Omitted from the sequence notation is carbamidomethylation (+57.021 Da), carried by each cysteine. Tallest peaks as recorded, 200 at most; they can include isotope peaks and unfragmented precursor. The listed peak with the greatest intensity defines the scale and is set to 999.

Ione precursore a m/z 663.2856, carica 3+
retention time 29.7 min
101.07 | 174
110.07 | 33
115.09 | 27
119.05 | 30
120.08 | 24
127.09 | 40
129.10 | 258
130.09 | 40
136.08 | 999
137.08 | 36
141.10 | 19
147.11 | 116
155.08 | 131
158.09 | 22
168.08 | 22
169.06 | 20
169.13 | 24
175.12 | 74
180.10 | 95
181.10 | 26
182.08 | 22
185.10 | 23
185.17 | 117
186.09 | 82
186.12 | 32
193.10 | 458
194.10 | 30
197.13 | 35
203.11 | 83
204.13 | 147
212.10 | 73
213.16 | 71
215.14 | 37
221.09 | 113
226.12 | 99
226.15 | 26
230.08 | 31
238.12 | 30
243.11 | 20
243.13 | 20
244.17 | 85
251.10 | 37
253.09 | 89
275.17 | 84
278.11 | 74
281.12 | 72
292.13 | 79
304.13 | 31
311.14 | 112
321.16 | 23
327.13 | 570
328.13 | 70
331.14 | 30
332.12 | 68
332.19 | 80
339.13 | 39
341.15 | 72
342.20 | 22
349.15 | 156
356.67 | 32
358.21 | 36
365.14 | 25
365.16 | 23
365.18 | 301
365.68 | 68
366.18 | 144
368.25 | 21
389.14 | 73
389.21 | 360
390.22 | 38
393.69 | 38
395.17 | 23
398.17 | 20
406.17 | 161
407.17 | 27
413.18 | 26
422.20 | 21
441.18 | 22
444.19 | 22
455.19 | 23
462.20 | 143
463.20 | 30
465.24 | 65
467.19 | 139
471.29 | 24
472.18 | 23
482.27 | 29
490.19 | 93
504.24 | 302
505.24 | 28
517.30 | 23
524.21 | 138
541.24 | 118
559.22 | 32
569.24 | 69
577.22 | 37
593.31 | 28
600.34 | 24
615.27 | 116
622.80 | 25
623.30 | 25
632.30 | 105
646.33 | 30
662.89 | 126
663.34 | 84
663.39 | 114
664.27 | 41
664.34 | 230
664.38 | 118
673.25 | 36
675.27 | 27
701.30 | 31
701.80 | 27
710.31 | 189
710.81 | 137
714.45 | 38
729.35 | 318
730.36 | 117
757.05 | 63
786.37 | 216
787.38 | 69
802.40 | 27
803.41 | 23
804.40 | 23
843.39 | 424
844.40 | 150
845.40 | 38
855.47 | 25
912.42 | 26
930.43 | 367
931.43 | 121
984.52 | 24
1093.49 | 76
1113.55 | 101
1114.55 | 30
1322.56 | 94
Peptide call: GYQGYPGGDYSGGPQDGGAGK
Confidence in the match: 99%
Modified residues: none | Chemical formula: C85H118N24O32 | Matched intensity: 70% | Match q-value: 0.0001 | Protein: AT-rich interactive domain-containing protein 1A (ARID1A, O14497) | Location: 307-327 | Protein's organism: Homo sapiens | Neutral mass: 1986.835 Da
Peak identities:
| m/z | ion |
|---|---|
| 147.11 | y1 |
| 204.13 | y2 |
| 275.17 | y3 |
| 332.19 | y4 |
| 389.21 | y5 |
| 504.24 | y6 |
| 632.30 | y7 |
| 729.35 | y8 |
| 365.18 | y8²⁺ |
| 786.37 | y9 |
| 393.69 | y9²⁺ |
| 843.39 | y10 |
| 422.20 | y10²⁺ |
| 930.43 | y11 |
| 1093.49 | y12 |
| 1322.56 | y15 |
| 710.31 | y16²⁺ |
| 221.09 | b2 |
| 349.15 | b3 |
| 406.17 | b4 |
| 569.24 | b5 |
| 129.10 | y1-H2O |
| 130.09 | y1-NH3 |
| 186.12 | y2-H2O |
| 615.27 | y7-NH3 |
| 356.67 | y8-NH3²⁺ |
| 912.42 | y11-H2O |
| 701.30 | y16-H2O²⁺ |
| 331.14 | b3-H2O |
| 332.12 | b3-NH3 |
| 389.14 | b4-NH3 |
| 193.10 | a2 |
| 321.16 | a3 |
| 541.24 | a5 |
| 127.09 | int(PG-CO) |
| 155.08 | int(PG) |
| 158.09 | int(QG-CO) |
| 186.09 | int(QG) |
| 212.10 | int(PGG) |
| 226.12 | int(PQ) |
| 230.08 | int(GGD) |
| 243.11 | int(GGAG) |
| 251.10 | int(YS) |
| 292.13 | int(YQ) |
| 327.13 | int(PGGD) |
| 341.15 | int(PQD) |
| 365.14 | int(YSGG) |
| 398.17 | int(GPQD) |
| 455.19 | int(PQDGG) |
| 490.19 | int(PGGDY) |
| 577.22 | int(PGGDYS) |
| 101.07 | immonium Q |
| 136.08 | immonium Y |
| 137.08 | immonium Y+i |
| 194.10 | a2+i |
| 328.13 | int(PGGD)+i |
| 365.68 | y8²⁺+i |
| 390.22 | y5+i |
| 505.24 | y6+i |
| 701.80 | y16-H2O²⁺+i |
| 710.81 | y16²⁺+i |
| 730.36 | y8+i |
| 787.38 | y9+i |
| 844.40 | y10+i |
| 845.40 | y10+2i |
| 931.43 | y11+i |

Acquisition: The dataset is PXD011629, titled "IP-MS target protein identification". Experimental condition: material: SDS-PAGE gel band of immunoprecipitate; treatment: immunoprecipitation with monoclonal antibody; extract: antibody pull-down, in-gel digest. The proteins had been digested by trypsin. The spectra were recorded with HCD fragmentation.